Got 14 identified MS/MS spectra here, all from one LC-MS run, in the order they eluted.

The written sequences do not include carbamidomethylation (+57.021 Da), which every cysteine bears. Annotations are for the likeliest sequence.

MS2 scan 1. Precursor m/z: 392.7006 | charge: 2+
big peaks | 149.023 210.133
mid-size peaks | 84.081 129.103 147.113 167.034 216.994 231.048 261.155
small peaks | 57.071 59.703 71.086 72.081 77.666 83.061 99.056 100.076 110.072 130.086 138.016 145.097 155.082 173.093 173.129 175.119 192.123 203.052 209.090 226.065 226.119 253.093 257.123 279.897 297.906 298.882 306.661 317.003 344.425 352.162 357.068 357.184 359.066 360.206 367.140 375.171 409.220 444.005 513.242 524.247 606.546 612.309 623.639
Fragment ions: y1 at 147.11, y2 at 261.16, y4 at 513.24, y4^2 at 257.12, y5 at 612.31, y5^2 at 306.66, y6^2 at 357.18, b2 at 173.09, b4 at 409.22, b5 at 524.25, y1-H2O at 129.10, y1-NH3 at 130.09, b2-H2O at 155.08, a2 at 145.10, VHD internal at 352.16, HDN internal at 367.14, Imm-V at 72.08, Imm-K-NH3 at 84.08, Imm-H at 110.07
Best match: ATVHDNK, 0.99
Cleavages seen: 6 of 6
Precursor neutral mass: 783.387 Da

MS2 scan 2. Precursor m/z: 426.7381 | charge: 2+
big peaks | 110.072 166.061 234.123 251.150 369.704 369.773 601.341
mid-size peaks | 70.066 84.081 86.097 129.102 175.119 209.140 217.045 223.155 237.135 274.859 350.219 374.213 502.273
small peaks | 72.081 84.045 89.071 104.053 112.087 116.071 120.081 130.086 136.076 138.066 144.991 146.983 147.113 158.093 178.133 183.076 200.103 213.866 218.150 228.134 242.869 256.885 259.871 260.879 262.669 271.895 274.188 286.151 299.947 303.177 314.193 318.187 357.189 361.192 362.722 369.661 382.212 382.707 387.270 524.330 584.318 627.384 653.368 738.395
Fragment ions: y1 at 175.12, y2 at 274.19, y3 at 387.27, y4 at 524.33, y4^2 at 262.67, y5 at 653.37, b2 at 200.10, y1-NH3 at 158.09, y5-H2O^2 at 318.19, y6-H2O^2 at 382.21, y6-NH3^2 at 382.71, b2-NH3 at 183.08, Imm-V at 72.08, Imm-E-H2O at 84.05, Imm-L/I at 86.10, Imm-H at 110.07, Imm-R-NH3 at 112.09
Best match: AQEHLVR, 0.95
Cleavages seen: 5 of 6
Precursor neutral mass: 851.462 Da
Looks chimeric with: IHVQAQR (2+), giving b2 at 251.15, y2 at 303.18, b3 at 350.22, y3 at 374.21, y4 at 502.27, y5 at 601.34

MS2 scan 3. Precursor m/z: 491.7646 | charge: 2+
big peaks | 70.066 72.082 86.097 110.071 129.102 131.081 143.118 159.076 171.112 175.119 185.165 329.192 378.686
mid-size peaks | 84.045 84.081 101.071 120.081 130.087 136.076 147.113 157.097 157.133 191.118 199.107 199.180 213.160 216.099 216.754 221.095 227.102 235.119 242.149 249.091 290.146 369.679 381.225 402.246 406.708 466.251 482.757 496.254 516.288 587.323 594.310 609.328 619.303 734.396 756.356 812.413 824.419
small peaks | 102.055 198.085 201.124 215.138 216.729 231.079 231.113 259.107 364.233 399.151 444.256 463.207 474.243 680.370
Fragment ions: y1 at 175.12, y3 at 329.19, y4 at 466.25, y5 at 594.31, y7 at 812.41, y7^2 at 406.71, b2 at 171.11, b3 at 242.15, a2 at 143.12, prec-H2O^2 at 482.76, Imm-P at 70.07, Imm-Q-NH3 at 84.05, Imm-L/I at 86.10, Imm-Q at 101.07, Imm-H at 110.07, Imm-F at 120.08
Best match: GLAFQHPGR, 0.99
Cleavages seen: 6 of 8
Precursor neutral mass: 981.515 Da

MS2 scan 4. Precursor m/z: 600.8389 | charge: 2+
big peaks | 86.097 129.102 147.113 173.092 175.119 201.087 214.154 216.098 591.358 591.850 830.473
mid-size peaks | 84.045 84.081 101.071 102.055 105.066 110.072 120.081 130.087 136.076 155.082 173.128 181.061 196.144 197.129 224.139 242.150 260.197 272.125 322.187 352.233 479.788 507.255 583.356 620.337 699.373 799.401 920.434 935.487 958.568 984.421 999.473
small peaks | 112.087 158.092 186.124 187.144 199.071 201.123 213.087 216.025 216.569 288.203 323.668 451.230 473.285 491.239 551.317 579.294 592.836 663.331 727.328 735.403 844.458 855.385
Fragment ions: y1 at 175.12, y4 at 473.29, y7 at 844.46, b2 at 201.12, y1-NH3 at 158.09, a2 at 173.13, Imm-E-H2O at 84.05, Imm-L/I at 86.10, Imm-Q at 101.07, Imm-E at 102.06, Imm-R-NH3 at 112.09
Best match: ISRLEEQLGR, 0.90
Cleavages seen: 4 of 9
Precursor neutral mass: 1199.663 Da
Looks chimeric with: QIKPLLSASSR (2+), giving b2 at 242.15, y5 at 507.26, y6 at 620.34, y8 at 830.47, y9 at 958.57

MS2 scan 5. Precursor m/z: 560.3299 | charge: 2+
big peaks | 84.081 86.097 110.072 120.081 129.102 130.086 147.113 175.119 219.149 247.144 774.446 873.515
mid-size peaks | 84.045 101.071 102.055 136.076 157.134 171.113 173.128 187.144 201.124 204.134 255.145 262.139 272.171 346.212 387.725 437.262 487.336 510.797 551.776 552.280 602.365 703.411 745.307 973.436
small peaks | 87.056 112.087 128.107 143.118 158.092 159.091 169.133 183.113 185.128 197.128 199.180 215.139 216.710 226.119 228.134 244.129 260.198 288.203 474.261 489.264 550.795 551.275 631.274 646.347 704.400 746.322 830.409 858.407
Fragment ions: y1 at 147.11, y4 at 487.34, y5 at 602.37, y6 at 703.41, y7 at 774.45, y7^2 at 387.73, y8 at 873.52, y8^2 at 437.26, y9^2 at 510.80, b2 at 247.14, b3 at 346.21, y1-H2O at 129.10, y1-NH3 at 130.09, a2 at 219.15, VA-CO internal at 143.12, AI-CO internal at 157.13, VA internal at 171.11, AI internal at 185.13, Imm-K-NH3 at 84.08, Imm-L/I at 86.10, Imm-R-NH3 at 112.09, Imm-F at 120.08
Best match: VFVATDAIRK, 0.99
Cleavages seen: 7 of 9
Precursor neutral mass: 1118.645 Da

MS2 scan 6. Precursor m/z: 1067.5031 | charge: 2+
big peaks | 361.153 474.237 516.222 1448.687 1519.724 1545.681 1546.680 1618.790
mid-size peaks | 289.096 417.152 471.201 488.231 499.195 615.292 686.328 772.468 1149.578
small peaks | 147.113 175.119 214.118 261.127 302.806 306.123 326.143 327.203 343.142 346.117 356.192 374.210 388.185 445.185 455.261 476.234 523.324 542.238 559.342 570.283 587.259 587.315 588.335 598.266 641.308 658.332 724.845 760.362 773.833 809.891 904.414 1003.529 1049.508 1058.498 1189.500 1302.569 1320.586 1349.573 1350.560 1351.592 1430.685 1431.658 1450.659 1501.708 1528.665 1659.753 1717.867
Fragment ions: y1 at 147.11, y5 at 559.34, y7 at 772.47, y10 at 1149.58, y13 at 1448.69, y13^2 at 724.85, y14 at 1519.72, y14^2 at 760.36, y15 at 1618.79, y15^2 at 809.89, y16 at 1717.87, b3 at 289.10, b4 at 417.15, b5 at 516.22, b6 at 615.29, b7 at 686.33, y13-H2O at 1430.69, y13-NH3 at 1431.66, y14-H2O at 1501.71, b5-NH3 at 499.20, b6-NH3 at 598.27, a5 at 488.23, a7 at 658.33, prec-H2O^2 at 1058.50, QVV internal at 327.20, GCQ internal at 346.12, GCQV internal at 445.19
Best match: AGCQVVAPSDMMDGRVEAIK, 0.90
Cleavages seen: 9 of 19
Precursor neutral mass: 2132.992 Da

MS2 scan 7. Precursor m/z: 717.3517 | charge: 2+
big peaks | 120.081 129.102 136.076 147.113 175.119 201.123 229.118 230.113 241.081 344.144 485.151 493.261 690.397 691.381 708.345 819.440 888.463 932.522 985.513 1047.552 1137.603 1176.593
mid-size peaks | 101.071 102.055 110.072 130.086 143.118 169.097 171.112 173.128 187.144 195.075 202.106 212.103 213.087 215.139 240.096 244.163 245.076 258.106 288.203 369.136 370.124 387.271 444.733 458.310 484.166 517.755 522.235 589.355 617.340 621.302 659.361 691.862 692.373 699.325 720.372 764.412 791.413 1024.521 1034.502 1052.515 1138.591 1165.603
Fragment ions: y1 at 175.12, y2 at 288.20, y3 at 387.27, y4 at 458.31, y5 at 589.36, y6 at 690.40, y7 at 819.44, y8 at 932.52, y9 at 1047.55, y10 at 1176.59, b2 at 258.11, b2-H2O at 240.10, b2-NH3 at 241.08, b3-NH3 at 370.12, b4-H2O at 484.17, b4-NH3 at 485.15, a1 at 101.07, a2 at 230.11, prec-H2O^2 at 708.35, Imm-E at 102.06
Best match: QEEDLETMAVLR, 0.99
Cleavages seen: 10 of 11
Precursor neutral mass: 1432.689 Da
Looks chimeric with: SRPYLFSNSLPPAVVGCASK (3+), giving y1 at 147.11, y5 at 522.24, b5 at 617.34, y6 at 621.30, y7 at 720.37, b6 at 764.41, y8 at 791.41, y9 at 888.46, y10 at 985.51, b9 at 1052.52, b10 at 1165.60

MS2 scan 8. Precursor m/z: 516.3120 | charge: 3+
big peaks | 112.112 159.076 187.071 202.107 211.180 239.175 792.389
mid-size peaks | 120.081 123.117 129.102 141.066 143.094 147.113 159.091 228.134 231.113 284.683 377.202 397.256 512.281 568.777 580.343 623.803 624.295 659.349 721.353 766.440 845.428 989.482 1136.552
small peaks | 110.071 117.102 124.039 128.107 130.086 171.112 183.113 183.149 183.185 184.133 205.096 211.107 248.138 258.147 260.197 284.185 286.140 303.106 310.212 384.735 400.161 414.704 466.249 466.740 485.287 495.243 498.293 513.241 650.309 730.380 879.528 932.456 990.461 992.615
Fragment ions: y1 at 147.11, y5 at 580.34, y7 at 766.44, y8 at 879.53, y9 at 992.62, b2 at 171.11, y1-H2O at 129.10, y1-NH3 at 130.09, Imm-F at 120.08
Best match: LGPTSVLLSVSAFKK, 0.90
Cleavages seen: 6 of 14
Precursor neutral mass: 1545.914 Da
Looks chimeric with: GEVQFGSWFDHIK (3+), giving b2 at 187.07, y2 at 260.20, b3 at 286.14, y3 at 397.26, y4 at 512.28, y5 at 659.35, y6 at 845.43, y7 at 932.46, y8 at 989.48, y9 at 1136.55

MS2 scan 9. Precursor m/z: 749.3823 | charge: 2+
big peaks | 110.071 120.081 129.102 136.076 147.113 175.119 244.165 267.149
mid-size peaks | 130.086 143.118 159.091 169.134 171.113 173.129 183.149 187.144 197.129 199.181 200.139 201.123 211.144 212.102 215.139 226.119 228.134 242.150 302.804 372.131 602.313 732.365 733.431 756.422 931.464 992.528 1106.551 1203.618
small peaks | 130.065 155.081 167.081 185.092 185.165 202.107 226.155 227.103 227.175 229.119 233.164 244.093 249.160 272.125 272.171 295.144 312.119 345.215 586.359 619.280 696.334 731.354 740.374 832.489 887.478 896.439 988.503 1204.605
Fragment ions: y1 at 147.11, y2 at 244.17, y3 at 345.22, y5 at 586.36, y6 at 733.43, y7 at 832.49, y8 at 992.53, y9 at 1106.55, y10 at 1203.62, y10^2 at 602.31, b2 at 295.14, y1-H2O at 129.10, y1-NH3 at 130.09, y2-H2O at 226.16, a2 at 267.15, prec-H2O^2 at 740.37, PNC internal at 372.13, PNCVFL internal at 731.35, Imm-F at 120.08
Best match: FFPNCVFLQTPK, 0.99
Cleavages seen: 9 of 11
Precursor neutral mass: 1496.750 Da

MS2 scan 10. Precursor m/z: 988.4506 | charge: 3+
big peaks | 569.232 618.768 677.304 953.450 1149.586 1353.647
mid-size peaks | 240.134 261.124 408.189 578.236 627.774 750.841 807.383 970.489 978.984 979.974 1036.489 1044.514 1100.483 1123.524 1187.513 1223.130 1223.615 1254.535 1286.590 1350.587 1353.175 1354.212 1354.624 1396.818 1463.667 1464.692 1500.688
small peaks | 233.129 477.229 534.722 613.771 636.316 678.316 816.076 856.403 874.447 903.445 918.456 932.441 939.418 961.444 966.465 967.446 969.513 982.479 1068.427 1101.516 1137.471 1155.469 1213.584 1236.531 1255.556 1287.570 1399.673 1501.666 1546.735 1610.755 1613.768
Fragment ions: y5 at 636.32, y7 at 856.40, y8 at 953.45, y8^2 at 477.23, y9 at 1100.48, y10 at 1187.51, y11 at 1350.59, y12 at 1463.67, y13 at 1610.76, b9 at 1068.43, b9^2 at 534.72, b10 at 1155.47, b10^2 at 578.24, b11 at 1254.54, b11^2 at 627.77, b12^2 at 677.30, b13 at 1500.69, b13^2 at 750.84, b14 at 1613.77, b14^2 at 807.38, b16^2 at 932.44, y9-CH4SO at 1036.49, y10-CH4SO at 1123.52, y11-CH4SO at 1286.59, y12-CH4SO at 1399.67, y13-CH4SO at 1546.74, b10-H2O at 1137.47, b10-H2O^2 at 569.23, b11-H2O at 1236.53, b11-H2O^2 at 618.77
Best match: HSHEGDYLESVVFIYSM(+15.99)PGYTCSIR, 0.90
Cleavages seen: 11 of 24
Precursor neutral mass: 2962.330 Da

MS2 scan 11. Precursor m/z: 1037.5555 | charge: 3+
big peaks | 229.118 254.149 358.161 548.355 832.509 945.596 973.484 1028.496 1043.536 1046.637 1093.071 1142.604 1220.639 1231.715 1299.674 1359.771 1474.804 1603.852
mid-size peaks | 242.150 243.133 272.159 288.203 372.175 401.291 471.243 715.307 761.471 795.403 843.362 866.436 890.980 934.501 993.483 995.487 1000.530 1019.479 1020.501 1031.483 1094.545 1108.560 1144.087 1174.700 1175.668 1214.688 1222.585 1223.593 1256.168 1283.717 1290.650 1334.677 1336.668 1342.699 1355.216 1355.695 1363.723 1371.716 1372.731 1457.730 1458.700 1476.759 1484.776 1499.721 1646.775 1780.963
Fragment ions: y11 at 1371.72, y15 at 1780.96, y15^2 at 890.98, y16^2 at 934.50, y18^2 at 1043.54, y19^2 at 1093.07, y20^2 at 1142.60, y22^2 at 1220.64, y23^2 at 1256.17, y24^2 at 1299.67, y25^2 at 1363.72, b3 at 272.16, y25-NH3^2 at 1355.22, b3-H2O at 254.15, y11 13C at 1372.73
Best match: ISALQSAGVVVSMSPAQLGTTIYKEFEKR, 0.90
Cleavages seen: 11 of 28
Precursor neutral mass: 3109.645 Da

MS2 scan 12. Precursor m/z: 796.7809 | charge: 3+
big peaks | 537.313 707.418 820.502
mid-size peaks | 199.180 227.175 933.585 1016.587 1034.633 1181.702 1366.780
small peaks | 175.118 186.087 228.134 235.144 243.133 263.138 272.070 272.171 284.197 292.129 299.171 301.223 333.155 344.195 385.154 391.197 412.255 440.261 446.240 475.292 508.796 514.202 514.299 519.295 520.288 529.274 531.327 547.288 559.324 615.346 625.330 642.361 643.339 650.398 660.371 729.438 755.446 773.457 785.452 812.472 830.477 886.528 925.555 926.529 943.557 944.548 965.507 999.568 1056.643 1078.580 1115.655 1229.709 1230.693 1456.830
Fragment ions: y1 at 175.12, y8 at 1016.59, y8^2 at 508.80, y9 at 1115.66, y10 at 1229.71, y10^2 at 615.35, y12 at 1456.83, y13^2 at 785.45, y17^2 at 999.57, b2 at 263.14, b3 at 391.20, y6-NH3 at 755.45, a2 at 235.14
Best match: VYQIDTVINLNVPFEVIKQR, 0.90
Cleavages seen: 8 of 19
Precursor neutral mass: 2387.321 Da
Looks chimeric with: LLGQFTLIGIPPAPR (2+), giving b2 at 227.18, y2 at 272.17, b3 at 284.20, b4 at 412.26, y4 at 440.26, y5 at 537.31, b5 at 559.32, y6 at 650.40, b6 at 660.37, y7 at 707.42, b7 at 773.46, y8 at 820.50, y9 at 933.59, b9 at 943.56, y10 at 1034.63, b10 at 1056.64, y11 at 1181.70, y13 at 1366.78

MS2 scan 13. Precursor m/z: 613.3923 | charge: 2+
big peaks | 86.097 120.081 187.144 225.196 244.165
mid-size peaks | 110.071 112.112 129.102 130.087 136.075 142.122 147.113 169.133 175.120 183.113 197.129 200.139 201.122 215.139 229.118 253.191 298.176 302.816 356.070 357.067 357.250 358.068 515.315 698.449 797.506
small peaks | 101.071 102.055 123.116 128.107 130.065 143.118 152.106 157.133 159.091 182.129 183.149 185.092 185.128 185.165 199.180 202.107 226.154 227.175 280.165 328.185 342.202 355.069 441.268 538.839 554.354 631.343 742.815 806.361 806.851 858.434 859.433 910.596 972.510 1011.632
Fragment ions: y1 at 147.11, y2 at 244.17, y3 at 357.25, y6 at 698.45, y7 at 797.51, y8 at 910.60, y9 at 1011.63, b2 at 215.14, y1-H2O at 129.10, y1-NH3 at 130.09, y2-H2O at 226.15, b2-H2O at 197.13, b3-H2O at 298.18, a2 at 187.14, LVD internal at 328.19, DLL internal at 342.20, LVDL internal at 441.27, Imm-L/I at 86.10
Best match: LTTLVDLLLPK, 0.99
Cleavages seen: 7 of 10
Precursor neutral mass: 1224.770 Da

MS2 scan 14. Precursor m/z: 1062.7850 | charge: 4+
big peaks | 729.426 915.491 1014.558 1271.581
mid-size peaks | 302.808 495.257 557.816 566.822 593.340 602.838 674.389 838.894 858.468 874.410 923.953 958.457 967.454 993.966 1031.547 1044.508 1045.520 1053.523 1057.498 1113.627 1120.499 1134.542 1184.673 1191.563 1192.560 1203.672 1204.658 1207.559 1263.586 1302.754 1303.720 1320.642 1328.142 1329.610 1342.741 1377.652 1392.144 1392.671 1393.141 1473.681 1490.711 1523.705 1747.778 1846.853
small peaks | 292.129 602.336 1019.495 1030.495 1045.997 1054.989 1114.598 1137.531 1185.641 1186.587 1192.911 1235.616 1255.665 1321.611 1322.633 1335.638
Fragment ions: y4 at 495.26, y9 at 1120.50, y10 at 1207.56, y11 at 1320.64, y18^2 at 1045.52, y20^2 at 1191.56, y21^2 at 1271.58, y22^2 at 1328.14, y23^2 at 1392.14, y24^2 at 1473.68, b6 at 674.39, b10^2 at 566.82, b11 at 1203.67, b11^2 at 602.34, b12 at 1302.75, b20^2 at 1186.59, b9-NH3 at 1014.56, b10-H2O^2 at 557.82, b11-H2O^2 at 593.34, b11^2 13C at 602.84
Best match: GLLDKFPLFTAVYQICYEGRPVTQMLSCLQSHPEHI, 0.90
Cleavages seen: 14 of 35
Precursor neutral mass: 4247.111 Da
Looks chimeric with: ILTVEDHYYEGGIGEAVSAAVVGEPGVTVTR (3+), giving y7 at 729.43, y8 at 858.47, y9 at 915.49, y11 at 1113.63, b9 at 1134.54, b10 at 1263.59, b13 at 1490.71

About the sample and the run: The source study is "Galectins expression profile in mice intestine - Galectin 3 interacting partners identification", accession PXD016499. Species of origin: Mus musculus. Recorded for this sample: strain: C57BL/6; material: jejunum enterocytes. The sample was digested using trypsin. Spectra were acquired by HCD fragmentation.